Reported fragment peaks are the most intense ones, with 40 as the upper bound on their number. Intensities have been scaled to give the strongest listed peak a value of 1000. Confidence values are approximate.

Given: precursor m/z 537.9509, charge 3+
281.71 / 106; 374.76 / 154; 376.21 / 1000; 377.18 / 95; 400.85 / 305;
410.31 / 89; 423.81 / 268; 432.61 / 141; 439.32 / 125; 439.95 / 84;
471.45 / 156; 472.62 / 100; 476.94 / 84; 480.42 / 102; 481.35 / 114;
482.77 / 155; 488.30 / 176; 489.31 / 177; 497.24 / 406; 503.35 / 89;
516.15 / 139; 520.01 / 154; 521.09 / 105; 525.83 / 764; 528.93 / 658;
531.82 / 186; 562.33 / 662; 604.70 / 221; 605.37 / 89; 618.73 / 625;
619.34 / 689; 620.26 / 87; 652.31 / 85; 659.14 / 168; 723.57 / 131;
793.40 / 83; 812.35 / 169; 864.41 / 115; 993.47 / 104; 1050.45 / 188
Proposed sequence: (tmt)-EFGETAEGWK(tmt) (confident)
Error: -2.3 ppm | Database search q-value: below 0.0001 | Protein match: Nucleobindin-1 (Nucb1, Q63083) | Position in protein: 324-333 | Observed mass: 1610.831 Da
Fragment assignments:
* 281.71 = y2++
* 374.76 = y4++
* 376.21 = y1
* 377.18 = y1 M+1
* 410.31 = y5++
* 423.81 = b6-H2O++
* 432.61 = b6++
* 488.30 = b7-H2O++ or b2-H2O
* 497.24 = b7++
* 562.33 = y2
* 618.73 = b9++
* 619.34 = y3
* 620.26 = y3 M+1
* 793.40 = b5
* 864.41 = b6
* 993.47 = b7
* 1050.45 = b8

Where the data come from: This sample is of Rattus norvegicus origin. The sample: strain: Han Wistar (RjHan:WI); time: 12 weeks on diet; diet: CDAA and CSAA animals mixed in one TMT plex. Proteins were subjected to digestion with trypsin. Note that the data were acquired on Orbitrap Fusion Lumos with CID fragmentation. Fragment masses are of low resolution, good to about 0.5 m/z.